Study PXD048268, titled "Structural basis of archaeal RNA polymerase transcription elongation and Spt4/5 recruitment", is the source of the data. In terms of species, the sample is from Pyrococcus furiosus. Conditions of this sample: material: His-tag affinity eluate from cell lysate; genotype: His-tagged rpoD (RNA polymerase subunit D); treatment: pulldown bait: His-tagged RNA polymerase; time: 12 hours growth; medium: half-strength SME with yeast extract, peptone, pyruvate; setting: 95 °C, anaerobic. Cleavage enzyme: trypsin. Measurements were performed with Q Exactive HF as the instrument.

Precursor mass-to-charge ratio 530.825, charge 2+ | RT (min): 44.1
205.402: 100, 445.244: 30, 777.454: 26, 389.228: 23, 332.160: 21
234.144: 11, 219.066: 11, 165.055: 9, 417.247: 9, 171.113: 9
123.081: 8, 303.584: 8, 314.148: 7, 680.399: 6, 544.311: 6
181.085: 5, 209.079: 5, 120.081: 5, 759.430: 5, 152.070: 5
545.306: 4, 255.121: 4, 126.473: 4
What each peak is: 120.081 is imm F, 171.113 is b2, 234.144 is y2, 314.148 is internal-PSF-H2O, 332.160 is internal-PSF, 389.228 is y7^2, 445.244 is internal-IPSF, 544.311 is internal-PSFLV, 680.399 is y6, 759.430 is y7-H2O, 777.454 is y7
Top hit: LGIPSFLVSK
Posterior probability: 0.90
Formula: C51H85N11O13; Explained intensity: 46%; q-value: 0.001; Source protein: Carbohydrate kinase (PFDSM3638_07300, A0A5C0XQD2); Order taken from the database: L1-G2, S5-V8, S9-K10